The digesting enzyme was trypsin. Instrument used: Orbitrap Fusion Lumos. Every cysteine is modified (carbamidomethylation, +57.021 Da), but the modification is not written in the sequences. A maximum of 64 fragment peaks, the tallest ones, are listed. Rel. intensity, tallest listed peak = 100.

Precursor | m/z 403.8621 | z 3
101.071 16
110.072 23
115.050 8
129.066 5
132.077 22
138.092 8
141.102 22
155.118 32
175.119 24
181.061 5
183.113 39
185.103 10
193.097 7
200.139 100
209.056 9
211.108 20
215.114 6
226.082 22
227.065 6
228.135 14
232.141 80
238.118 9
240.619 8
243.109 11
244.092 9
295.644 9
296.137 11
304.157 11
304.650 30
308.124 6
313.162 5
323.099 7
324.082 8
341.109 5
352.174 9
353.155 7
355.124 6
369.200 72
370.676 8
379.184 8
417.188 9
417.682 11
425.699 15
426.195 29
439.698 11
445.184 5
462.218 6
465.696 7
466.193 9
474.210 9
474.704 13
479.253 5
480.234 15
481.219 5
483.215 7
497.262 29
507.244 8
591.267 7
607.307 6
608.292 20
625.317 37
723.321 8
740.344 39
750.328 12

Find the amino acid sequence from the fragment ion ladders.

With m/z 403.8621 and charge 3+, the precursor has a neutral mass of 1208.564 Da.

In the y series, reading runs from the C-terminus and begins at water plus a proton (19.018):
y1 175.119: +156.101 = R
y2 232.141: +57.022 = G
y3 369.200: +137.059 = H
y4 497.262: +128.062 = Q
y5 625.317: +128.055 = Q
y6 740.344: +115.027 = D
MH+ minus the last y ion: 469.23 = an open gap

So far the sequence reads [469.23]DQQHGR, with masses in place of the unread parts.

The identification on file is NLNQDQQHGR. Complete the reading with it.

Gap 469.23 -> NLNQ (469.228)
Calculated mass 1208.565 Da; observed 1208.564 Da.

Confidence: very strong
Ion assignments: 200.139 [a2+], 232.141 [y2+], 369.200 [y3+], 740.344 [y6+], 625.317 [y5+], 304.650 [y5-NH3++], 426.195 [y7-NH3++], 497.262 [y4+], 175.119 [y1+], 110.072 [immonium H], 211.108 [b2-NH3+], 608.292 [y5-NH3+], 101.071 [immonium Q], 425.699 [y7-H2O++], 480.234 [y4-NH3+], 228.135 [b2+], 243.109 [internal-NQ], 185.103 [y3++], 244.092 [internal-QD], 352.174 [y3-NH3+], 240.619 [y4-NH3++], 370.676 [y6++], 723.321 [y6-NH3+], 483.215 [y8-NH3++], 215.114 [y2-NH3+], 313.162 [y5++]